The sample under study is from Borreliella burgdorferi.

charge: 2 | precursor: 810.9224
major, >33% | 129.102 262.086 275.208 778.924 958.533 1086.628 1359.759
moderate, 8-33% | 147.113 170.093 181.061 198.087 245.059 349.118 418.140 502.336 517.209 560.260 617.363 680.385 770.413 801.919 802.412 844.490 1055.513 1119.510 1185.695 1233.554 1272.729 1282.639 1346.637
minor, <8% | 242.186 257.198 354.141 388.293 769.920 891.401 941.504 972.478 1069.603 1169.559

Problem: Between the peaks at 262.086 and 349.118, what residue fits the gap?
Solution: Between the peaks lies a gap of 87.032, matching serine (S), for which the residue mass is 87.032.

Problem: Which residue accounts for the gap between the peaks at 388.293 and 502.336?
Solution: The peaks are 114.043 apart, matching asparagine (N) with residue mass 114.043.

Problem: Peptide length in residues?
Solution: The peptide has 14 residues.

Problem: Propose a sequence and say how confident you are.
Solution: NM[Oxidation]SSVKNNIDNIKK (prob. 99%)

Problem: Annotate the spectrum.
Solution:
| m/z | ion |
|---|---|
| 129.102 | y1-H2O |
| 147.113 | y1 |
| 198.087 | b2-CH4SO |
| 242.186 | internal IK |
| 245.059 | b2-NH3 |
| 257.198 | y2-H2O |
| 262.086 | b2 |
| 275.208 | y2 |
| 349.118 | b3 |
| 388.293 | y3 |
| 418.140 | b4-H2O |
| 502.336 | y4 |
| 517.209 | b5-H2O |
| 560.260 | b10++ |
| 617.363 | y5 |
| 680.385 | y12++ |
| 778.924 | prec-CH4SO++ |
| 801.919 | prec-H2O++ |
| 802.412 | prec-NH3++ |
| 844.490 | y7 |
| 891.401 | b8 |
| 941.504 | y8-NH3 |
| 958.533 | y8 |
| 1055.513 | b10-CH4SO |
| 1069.603 | y9-NH3 |
| 1086.628 | y9 |
| 1119.510 | b10 |
| 1169.559 | b11-CH4SO |
| 1185.695 | y10 |
| 1233.554 | b11 |
| 1272.729 | y11 |
| 1282.639 | b12-CH4SO |
| 1346.637 | b12 |
| 1359.759 | y12 |

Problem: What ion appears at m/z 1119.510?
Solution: At m/z 1119.510 the ion is b10, which denotes the first 10 residues (NMSSVKNNID), charge 1+.

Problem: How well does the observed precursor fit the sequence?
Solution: Referenced to the computed m/z of 810.9223, the error is +0.1 ppm.